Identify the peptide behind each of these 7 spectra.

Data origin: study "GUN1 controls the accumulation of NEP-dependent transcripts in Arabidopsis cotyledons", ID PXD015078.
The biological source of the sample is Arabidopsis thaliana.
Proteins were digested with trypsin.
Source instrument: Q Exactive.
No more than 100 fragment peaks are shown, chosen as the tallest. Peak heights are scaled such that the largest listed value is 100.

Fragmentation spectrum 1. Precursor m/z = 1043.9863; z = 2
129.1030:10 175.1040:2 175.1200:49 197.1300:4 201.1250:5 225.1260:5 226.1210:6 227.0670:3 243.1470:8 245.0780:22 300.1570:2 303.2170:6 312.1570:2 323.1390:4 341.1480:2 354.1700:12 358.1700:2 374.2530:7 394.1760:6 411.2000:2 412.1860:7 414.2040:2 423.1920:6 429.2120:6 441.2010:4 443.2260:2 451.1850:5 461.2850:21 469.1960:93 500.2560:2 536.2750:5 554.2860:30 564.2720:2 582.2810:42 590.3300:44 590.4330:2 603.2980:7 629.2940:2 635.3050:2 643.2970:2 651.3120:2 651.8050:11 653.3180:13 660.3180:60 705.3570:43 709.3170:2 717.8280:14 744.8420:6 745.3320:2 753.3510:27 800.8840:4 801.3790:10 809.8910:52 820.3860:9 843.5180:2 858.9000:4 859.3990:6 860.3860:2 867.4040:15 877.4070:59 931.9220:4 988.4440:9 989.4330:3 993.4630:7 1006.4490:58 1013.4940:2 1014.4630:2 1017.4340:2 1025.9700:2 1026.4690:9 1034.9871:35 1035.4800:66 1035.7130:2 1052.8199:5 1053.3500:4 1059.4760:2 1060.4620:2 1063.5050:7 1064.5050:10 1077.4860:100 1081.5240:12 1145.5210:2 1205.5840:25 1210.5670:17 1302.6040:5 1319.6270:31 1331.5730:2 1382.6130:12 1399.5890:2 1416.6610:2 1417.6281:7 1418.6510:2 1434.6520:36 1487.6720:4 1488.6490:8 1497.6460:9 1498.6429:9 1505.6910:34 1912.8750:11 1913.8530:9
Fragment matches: 175.1200 (y1), 197.1300 (a2), 225.1260 (b2), 227.0670 (int(ED-H2O)), 243.1470 (int(NK)), 245.0780 (int(ED)), 300.1570 (int(DIA)), 303.2170 (y2), 354.1700 (b3), 374.2530 (y3), 414.2040 (int(IADN)), 429.2120 (int(ADNK)), 441.2010 (a4), 443.2260 (int(NKAE)), 451.1850 (b4-H2O), 461.2850 (y4), 469.1960 (b4), 554.2860 (a5), 564.2720 (b5-H2O), 582.2810 (b5), 590.3300 (y5), 603.2980 (y11++), 635.3050 (b6-H2O), 651.3120 (y12-H2O++), 651.8050 (y12-NH3++), 653.3180 (b6), 660.3180 (y12++), 705.3570 (y6), 709.3170 (y13-NH3++), 717.8280 (y13++), 744.8420 (y14-NH3++), 753.3510 (y14++), 800.8840 (y15-H2O++), 801.3790 (y15-NH3++), 809.8910 (y15++), 820.3860 (y7), 858.9000 (y16-NH3++), 859.3990 (y8-H2O), 860.3860 (y8-NH3), 867.4040 (y16++), 877.4070 (y8), 931.9220 (y17++), 988.4440 (y9-H2O), 989.4330 (y9-NH3), 993.4630 (b9-NH3), 1006.4490 (y9), 1034.9871 (parent-H2O++), 1035.4800 (parent-NH3++), 1059.4760 (y10-H2O), 1060.4620 (y10-NH3), 1063.5050 (b10-H2O), 1064.5050 (b10-NH3), 1077.4860 (y10), 1081.5240 (b10), 1205.5840 (y11), 1210.5670 (b11), 1302.6040 (y12-NH3), 1319.6270 (y12), 1382.6130 (b13), 1417.6281 (y13-NH3), 1434.6520 (y13), 1487.6720 (y14-H2O), 1497.6460 (b14), 1498.6429 (b14 isotope), 1505.6910 (y14)
Call: [Gln->pyro-Glu]-QLEDIADNKAEGDDESAKR
Confidence: confident, 99%
Share of listed intensity explained: 90%
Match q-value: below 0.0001
Order not shown by the fragments: Q1-L2

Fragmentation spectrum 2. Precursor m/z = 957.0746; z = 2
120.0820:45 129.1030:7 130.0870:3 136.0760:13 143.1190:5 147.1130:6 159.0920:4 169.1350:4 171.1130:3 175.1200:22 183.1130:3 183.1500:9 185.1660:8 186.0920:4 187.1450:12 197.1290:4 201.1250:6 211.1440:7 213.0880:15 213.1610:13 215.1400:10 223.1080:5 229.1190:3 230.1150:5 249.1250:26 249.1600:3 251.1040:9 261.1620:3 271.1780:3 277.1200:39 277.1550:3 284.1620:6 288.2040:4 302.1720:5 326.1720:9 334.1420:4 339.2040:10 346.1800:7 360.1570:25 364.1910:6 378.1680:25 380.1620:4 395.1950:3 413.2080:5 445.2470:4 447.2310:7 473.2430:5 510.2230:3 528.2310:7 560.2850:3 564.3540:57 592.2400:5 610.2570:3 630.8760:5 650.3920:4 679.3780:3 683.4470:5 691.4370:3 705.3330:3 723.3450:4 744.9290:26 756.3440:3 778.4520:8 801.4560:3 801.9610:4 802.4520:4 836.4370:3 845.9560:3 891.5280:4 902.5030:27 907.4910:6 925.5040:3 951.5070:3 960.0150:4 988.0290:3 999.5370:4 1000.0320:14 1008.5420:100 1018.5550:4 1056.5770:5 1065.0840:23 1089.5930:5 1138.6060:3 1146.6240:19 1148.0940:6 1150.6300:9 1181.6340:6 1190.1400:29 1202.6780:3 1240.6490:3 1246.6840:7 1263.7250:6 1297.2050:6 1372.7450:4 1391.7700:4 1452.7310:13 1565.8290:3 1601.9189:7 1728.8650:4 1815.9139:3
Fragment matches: 120.0820 (Imm-F), 129.1030 (y1-H2O), 130.0870 (y1-NH3), 147.1130 (y1), 185.1660 (a2), 213.1610 (b2), 650.3920 (y6), 778.4520 (y7), 801.4560 (y14++), 801.9610 (y14++ isotope), 891.5280 (y8), 1150.6300 (y10), 1246.6840 (y11-NH3), 1263.7250 (b11), 1391.7700 (y12), 1601.9189 (y14)
Call: LVVPLQIC[Carbamidomethyl]VLQGLSFVK
Confidence: probable, 90%
Share of listed intensity explained: 15%
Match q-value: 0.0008
Order not shown by the fragments: L1-V2, P4-L5, Q6-I7, C8-V9, G12-V16

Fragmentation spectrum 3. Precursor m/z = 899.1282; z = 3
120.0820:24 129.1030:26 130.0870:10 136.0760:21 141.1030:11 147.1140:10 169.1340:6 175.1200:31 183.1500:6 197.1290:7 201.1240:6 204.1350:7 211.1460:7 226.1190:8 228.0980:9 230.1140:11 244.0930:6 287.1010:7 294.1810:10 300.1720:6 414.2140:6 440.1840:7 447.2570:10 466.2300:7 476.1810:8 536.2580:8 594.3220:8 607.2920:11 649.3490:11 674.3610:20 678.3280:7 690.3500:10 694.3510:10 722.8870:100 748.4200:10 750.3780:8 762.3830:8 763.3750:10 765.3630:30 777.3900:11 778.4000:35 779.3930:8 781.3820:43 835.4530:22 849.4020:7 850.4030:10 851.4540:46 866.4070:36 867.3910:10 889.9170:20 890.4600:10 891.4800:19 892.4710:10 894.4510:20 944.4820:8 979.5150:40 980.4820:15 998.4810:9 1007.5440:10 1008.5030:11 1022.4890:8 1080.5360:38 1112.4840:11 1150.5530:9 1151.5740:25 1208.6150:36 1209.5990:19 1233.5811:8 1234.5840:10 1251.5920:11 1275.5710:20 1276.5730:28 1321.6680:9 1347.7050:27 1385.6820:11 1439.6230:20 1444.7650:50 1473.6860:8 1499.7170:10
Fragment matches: 120.0820 (Imm-F), 175.1200 (y1), 183.1500 (a2), 211.1460 (b2), 294.1810 (int(PPV)), 466.2300 (int(PPVGD)), 536.2580 (y4-H2O), 594.3220 (int(PPVGDK)), 649.3490 (b6), 674.3610 (y12++), 722.8870 (y13++), 748.4200 (b7), 850.4030 (b16-NH3++), 851.4540 (y7), 894.4510 (y16++), 1022.4890 (b9), 1080.5360 (y19-H2O++), 1150.5530 (b10), 1151.5740 (y10), 1233.5811 (b11-H2O), 1234.5840 (b11-NH3), 1251.5920 (b11), 1347.7050 (y12), 1444.7650 (y13)
Call: LPVAHMVC[Carbamidomethyl]NQTPPVGDKPSLMTFR
Confidence: probable, 90%
Share of listed intensity explained: 39%
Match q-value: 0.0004
Order not shown by the fragments: L1-P2, V3-M6, P13-V14, G15-K17, P18-F23

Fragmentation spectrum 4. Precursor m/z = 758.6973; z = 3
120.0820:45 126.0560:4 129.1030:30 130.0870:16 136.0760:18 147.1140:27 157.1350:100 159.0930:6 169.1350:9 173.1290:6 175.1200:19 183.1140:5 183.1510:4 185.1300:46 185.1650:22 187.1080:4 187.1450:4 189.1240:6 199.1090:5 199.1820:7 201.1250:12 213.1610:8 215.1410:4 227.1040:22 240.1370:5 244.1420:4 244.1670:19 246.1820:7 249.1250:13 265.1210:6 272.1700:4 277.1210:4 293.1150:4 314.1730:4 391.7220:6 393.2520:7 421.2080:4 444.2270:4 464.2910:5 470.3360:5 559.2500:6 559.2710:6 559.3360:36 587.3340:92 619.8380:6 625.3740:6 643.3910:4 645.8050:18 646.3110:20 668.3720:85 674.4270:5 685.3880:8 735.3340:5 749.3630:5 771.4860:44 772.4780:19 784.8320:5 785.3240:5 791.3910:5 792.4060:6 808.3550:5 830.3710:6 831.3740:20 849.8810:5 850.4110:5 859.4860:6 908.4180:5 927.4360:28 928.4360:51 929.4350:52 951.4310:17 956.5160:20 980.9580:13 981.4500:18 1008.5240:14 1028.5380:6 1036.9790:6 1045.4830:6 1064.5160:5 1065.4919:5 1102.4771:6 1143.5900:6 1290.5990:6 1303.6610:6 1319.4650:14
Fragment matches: 120.0820 (Imm-F), 129.1030 (y1-H2O), 130.0870 (y1-NH3), 136.0760 (Imm-Y), 147.1140 (y1), 157.1350 (a2), 185.1300 (b2), 246.1820 (y2), 314.1730 (b3), 393.2520 (y3), 464.2910 (y4), 625.3740 (int(PPIAFV)), 674.4270 (y6), 771.4860 (y7), 792.4060 (y13++), 980.9580 (y16++), 1036.9790 (y17-NH3++), 1045.4830 (y17++)
Call: AIEFDDYC[Carbamidomethyl]HSHQPPIAFVK
Confidence: confident, 99%
Share of listed intensity explained: 31%
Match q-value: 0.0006
Order not shown by the fragments: A1-I2, F4-D6, Y7-Q12, P14-I15

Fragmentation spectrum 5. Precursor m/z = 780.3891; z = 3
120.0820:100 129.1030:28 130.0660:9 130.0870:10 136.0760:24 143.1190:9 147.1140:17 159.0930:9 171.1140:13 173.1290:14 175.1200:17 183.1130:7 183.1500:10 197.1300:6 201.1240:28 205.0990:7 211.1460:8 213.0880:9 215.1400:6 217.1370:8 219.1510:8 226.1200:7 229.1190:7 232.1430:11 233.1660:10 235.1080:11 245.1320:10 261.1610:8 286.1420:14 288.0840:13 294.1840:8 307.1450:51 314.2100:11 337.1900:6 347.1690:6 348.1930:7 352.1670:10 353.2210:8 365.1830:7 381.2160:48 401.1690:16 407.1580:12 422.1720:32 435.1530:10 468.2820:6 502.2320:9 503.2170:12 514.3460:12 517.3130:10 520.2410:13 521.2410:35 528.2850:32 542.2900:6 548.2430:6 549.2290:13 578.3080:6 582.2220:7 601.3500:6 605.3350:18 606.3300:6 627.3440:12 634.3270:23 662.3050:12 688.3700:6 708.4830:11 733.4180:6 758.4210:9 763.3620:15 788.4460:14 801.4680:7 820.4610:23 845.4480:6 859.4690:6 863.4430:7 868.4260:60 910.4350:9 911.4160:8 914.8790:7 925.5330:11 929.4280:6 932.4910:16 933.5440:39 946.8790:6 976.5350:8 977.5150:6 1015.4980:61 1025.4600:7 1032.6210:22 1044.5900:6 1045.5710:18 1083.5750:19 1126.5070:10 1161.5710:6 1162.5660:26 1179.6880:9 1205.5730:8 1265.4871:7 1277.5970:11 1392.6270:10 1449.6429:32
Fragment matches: 120.0820 (Imm-F), 136.0760 (Imm-Y), 175.1200 (y1), 232.1430 (y2), 347.1690 (y3), 549.2290 (y5), 688.3700 (b7), 763.3620 (y7), 910.4350 (y8), 1025.4600 (y9), 1126.5070 (y10)
Call: YGLPSGLLPDTVTDFTLSDDGR
Confidence: probable, 90%
Share of listed intensity explained: 15%
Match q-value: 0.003
Order not shown by the fragments: Y1-L7, L8-V12, T16-L17, S18-D19

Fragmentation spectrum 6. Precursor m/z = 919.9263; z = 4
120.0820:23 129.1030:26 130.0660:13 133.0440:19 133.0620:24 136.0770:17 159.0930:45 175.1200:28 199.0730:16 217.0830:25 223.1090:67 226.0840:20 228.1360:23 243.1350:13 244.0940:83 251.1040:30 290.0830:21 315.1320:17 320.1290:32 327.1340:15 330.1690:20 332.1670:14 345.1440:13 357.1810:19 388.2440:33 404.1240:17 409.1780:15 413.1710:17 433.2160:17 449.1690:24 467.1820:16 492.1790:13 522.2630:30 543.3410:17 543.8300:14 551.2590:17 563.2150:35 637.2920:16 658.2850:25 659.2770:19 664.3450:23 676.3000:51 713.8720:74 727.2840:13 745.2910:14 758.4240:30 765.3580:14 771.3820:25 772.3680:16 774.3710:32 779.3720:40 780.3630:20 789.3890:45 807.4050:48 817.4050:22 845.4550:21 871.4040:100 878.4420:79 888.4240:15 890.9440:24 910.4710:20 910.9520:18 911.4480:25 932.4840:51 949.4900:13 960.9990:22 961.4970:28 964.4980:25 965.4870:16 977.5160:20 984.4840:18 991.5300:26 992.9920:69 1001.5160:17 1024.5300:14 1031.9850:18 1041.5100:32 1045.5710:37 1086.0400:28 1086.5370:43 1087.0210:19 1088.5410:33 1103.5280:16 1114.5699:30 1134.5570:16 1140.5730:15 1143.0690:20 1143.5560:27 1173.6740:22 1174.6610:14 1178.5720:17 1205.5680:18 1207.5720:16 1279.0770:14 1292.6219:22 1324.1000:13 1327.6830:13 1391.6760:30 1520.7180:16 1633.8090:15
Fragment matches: 120.0820 (Imm-F), 129.1030 (y1-H2O), 133.0440 (Imm-C(cam)), 159.0930 (Imm-W), 226.0840 (b2-H2O), 244.0940 (b2), 315.1320 (int(NEA)), 320.1290 (int(TM[Oxidation]A)), 327.1340 (b3-H2O), 332.1670 (int(M[Oxidation]AL)), 345.1440 (b3), 357.1810 (int(INE)), 404.1240 (int(C[Carbamidomethyl]EN)), 409.1780 (y3), 433.2160 (int(TM[Oxidation]AL)), 492.1790 (b4), 522.2630 (y4), 563.2150 (b5), 637.2920 (y5), 658.2850 (b6-H2O), 659.2770 (b6-NH3), 676.3000 (b6), 771.3820 (b7-H2O), 772.3680 (b7-NH3), 789.3890 (b7), 807.4050 (y7-CH4SO), 817.4050 (y14++), 871.4040 (y7), 890.9440 (y15++), 977.5160 (y9-CH4SO), 984.4840 (y8), 992.9920 (y17++), 1041.5100 (y9), 1086.0400 (y18++), 1086.5370 (y18++ isotope), 1103.5280 (b10), 1114.5699 (y10-CH4SO), 1143.0690 (y19++), 1178.5720 (y10), 1207.5720 (y20++), 1279.0770 (y21-NH3++), 1292.6219 (y11), 1327.6830 (y12-CH4SO), 1391.6760 (y12), 1520.7180 (b26++), 1633.8090 (y14)
Call: DQTM[Oxidation]ALINEAC[Carbamidomethyl]ENWGFFEIVNHGLPHDLM[Oxidation]DK
Confidence: confident, 99%
Share of listed intensity explained: 49%
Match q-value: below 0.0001
Order not shown by the fragments: D1-Q2, N8-A10, G15-F16, E18-I19, P25-H26, M29-K31

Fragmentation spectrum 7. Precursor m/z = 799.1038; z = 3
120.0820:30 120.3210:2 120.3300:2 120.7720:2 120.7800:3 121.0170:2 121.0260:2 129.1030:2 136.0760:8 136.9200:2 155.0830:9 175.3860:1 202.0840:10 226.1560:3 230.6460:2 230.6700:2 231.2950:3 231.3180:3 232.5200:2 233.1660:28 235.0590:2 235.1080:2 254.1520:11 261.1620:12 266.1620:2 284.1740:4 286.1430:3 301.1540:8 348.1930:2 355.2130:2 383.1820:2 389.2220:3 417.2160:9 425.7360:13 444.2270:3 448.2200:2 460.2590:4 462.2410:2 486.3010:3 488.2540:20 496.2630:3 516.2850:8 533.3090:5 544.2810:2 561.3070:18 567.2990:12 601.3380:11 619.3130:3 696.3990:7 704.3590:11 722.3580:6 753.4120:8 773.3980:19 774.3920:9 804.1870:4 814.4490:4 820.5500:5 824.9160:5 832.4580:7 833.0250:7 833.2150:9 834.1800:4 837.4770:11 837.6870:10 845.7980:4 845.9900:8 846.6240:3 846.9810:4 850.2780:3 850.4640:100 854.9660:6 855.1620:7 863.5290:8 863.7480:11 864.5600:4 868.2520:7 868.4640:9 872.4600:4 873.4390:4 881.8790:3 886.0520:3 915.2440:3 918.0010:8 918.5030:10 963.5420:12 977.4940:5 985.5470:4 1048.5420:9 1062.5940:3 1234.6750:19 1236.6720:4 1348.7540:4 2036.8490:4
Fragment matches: 120.0820 (Imm-F), 129.1030 (y1-H2O), 136.0760 (Imm-Y), 155.0830 (int(PG)), 202.0840 (int(SN)), 233.1660 (a2), 235.1080 (int(YA)), 254.1520 (int(VPG)), 261.1620 (b2), 266.1620 (y2-H2O), 284.1740 (y2), 286.1430 (int(IGD)), 301.1540 (int(SNV)), 348.1930 (b3), 355.2130 (y3), 417.2160 (y8-NH3++), 425.7360 (y8++), 444.2270 (b4-H2O), 462.2410 (b4), 488.2540 (int(PGVYA)), 496.2630 (int(PGPML)), 533.3090 (a5), 544.2810 (b5-NH3), 561.3070 (b5), 567.2990 (int(PGPMLA)), 601.3380 (int(PGVYAI)), 696.3990 (y6), 753.4120 (y7), 814.4490 (b8), 832.4580 (y16-NH3++), 850.4640 (y8), 918.0010 (y18++), 918.5030 (y18++ isotope), 963.5420 (y9), 977.4940 (b9), 1048.5420 (b10), 1234.6750 (y12)
Call: FLSNVPGVYAIGDVIPGPMLAHK
Confidence: confident, 99%
Share of listed intensity explained: 61%
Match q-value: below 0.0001
Order not shown by the fragments: F1-L2, P6-V8, G12-V14, P18-L20, H22-K23